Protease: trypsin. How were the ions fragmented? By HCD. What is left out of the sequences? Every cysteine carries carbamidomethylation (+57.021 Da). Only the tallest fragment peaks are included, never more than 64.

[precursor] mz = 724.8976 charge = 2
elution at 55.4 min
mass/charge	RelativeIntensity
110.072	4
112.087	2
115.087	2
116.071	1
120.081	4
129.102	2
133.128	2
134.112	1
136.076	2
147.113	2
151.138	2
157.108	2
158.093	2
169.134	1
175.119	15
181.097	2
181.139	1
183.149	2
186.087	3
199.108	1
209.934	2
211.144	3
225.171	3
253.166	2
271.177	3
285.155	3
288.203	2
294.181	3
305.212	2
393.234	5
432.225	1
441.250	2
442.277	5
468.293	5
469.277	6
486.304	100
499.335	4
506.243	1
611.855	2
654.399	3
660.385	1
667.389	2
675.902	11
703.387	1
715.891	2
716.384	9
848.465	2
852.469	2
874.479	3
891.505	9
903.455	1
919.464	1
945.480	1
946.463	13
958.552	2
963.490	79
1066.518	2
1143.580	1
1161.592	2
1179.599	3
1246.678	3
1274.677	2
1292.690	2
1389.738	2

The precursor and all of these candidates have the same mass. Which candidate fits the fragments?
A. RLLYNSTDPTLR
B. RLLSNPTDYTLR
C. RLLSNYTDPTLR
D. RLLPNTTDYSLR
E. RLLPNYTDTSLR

RLLYNSTDPTLR (A).

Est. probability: 99%
Peaks accounted for:
112.09: imm. R-NH3
136.08: imm. Y
157.11: y1-H2O
158.09: y1-NH3
175.12: y1
181.10: int(PT-H2O)
199.11: int(PT)
253.17: b2-NH3
271.18: y2-NH3
288.20: y2
468.29: y4-H2O
469.28: y4-NH3
486.30: y4
660.39: b5
715.89: prec-H2O 2+
716.38: prec-NH3 2+
848.47: b7
903.46: y8
945.48: b8-H2O
946.46: b8-NH3
963.49: b8
1066.52: y9
1143.58: b10-H2O
1161.59: b10
1179.60: y10
1246.68: a11
1274.68: b11
1292.69: y11